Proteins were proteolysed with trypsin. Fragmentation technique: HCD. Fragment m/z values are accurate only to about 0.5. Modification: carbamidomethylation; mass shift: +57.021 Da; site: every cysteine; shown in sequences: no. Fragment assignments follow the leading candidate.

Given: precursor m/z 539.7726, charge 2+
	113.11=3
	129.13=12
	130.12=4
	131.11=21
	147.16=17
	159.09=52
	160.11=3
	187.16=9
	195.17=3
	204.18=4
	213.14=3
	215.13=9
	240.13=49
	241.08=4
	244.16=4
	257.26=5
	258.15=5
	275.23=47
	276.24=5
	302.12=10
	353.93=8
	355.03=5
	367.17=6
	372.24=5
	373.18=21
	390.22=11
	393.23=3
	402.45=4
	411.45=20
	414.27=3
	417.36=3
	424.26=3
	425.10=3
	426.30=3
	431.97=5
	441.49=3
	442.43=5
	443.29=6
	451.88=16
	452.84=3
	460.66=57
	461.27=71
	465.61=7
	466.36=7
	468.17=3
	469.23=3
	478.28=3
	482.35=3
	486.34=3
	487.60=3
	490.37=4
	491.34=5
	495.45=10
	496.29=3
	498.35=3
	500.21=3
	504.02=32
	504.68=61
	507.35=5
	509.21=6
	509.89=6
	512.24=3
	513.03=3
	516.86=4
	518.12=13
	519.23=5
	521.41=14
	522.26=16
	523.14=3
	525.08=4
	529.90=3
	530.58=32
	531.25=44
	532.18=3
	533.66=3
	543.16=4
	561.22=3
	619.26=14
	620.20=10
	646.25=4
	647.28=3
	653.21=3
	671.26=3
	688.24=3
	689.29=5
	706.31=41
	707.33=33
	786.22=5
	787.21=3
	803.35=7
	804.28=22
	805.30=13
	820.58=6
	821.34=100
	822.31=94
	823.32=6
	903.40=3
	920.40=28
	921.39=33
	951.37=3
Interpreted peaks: 147.16 y(1) +K | 275.23 y(2) +K | 390.22 y(3) +D | 518.12 y(4) +Q | 619.26 y(5) +T | 706.31 y(6) +S | 353.93 y(6)²⁺ | 821.34 y(7) +D | 411.45 y(7)²⁺ | 920.40 y(8) +V | 460.66 y(8)²⁺ | 504.68 y(9)²⁺ +S | 159.09 b(2) +AS | 373.18 b(4) +VD | 561.22 b(6) +ST | 804.28 b(8) +QD | 129.13 y(1)-H2O | 500.21 y(4)-H2O | 803.35 y(7)-H2O | 903.40 y(8)-NH3 | 451.88 y(8)-H2O²⁺ | 240.13 b(3)-H2O | 543.16 b(6)-H2O | 671.26 b(7)-H2O | 786.22 b(8)-H2O | 131.11 a(2) | 530.58 prec-H2O²⁺ | 519.23 y(4) M+1 | 805.30 b(8) M+1
Rank 1: ASVDSTQDKK
Confidence: 99%
Calculated monoisotopic mass: 1077.5302 Da; Precursor error: +0.4 ppm; Bonds covered: 9 of 9; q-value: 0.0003; Stretches of unproven order: none